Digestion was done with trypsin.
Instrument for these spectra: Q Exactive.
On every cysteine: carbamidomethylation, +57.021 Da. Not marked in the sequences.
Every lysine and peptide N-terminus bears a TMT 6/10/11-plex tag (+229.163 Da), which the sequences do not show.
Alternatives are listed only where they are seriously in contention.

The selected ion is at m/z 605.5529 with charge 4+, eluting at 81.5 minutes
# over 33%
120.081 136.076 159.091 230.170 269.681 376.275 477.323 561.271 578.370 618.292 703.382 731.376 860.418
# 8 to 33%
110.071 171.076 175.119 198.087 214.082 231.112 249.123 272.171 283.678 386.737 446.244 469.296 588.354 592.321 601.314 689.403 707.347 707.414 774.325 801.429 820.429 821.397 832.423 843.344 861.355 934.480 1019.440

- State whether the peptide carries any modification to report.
  The answer is yes: deamidation on N3.

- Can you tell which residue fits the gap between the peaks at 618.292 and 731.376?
  The gap amounts to 113.084; the matching residue is leucine or isoleucine (L/I) at residue mass 113.084.

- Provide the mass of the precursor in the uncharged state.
  2418.182 Da, the result of (m/z minus 1.00728) times 4.

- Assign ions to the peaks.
  376.275 → y1 +K
477.323 → y2 +T
578.370 → y3 +T
707.414 → y4 +E
446.244 → b2 +SE
561.271 → b3 +N[Deamidated]
618.292 → b4 +G
731.376 → b5 +L
860.418 → b6 +E
689.403 → y4-H2O
703.382 → a5
832.423 → a6
231.112 → internal FT-H2O
249.123 → internal FT
120.081 → imm(F)
230.170 → intact tag

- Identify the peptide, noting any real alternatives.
  SEN[Deamidated]GLEFTSSGSANTETTK
Confidence in the match: almost certain

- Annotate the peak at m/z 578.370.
  You are looking at y3 at m/z 578.370, which corresponds to the last 3 residues (TTK), charge 1+.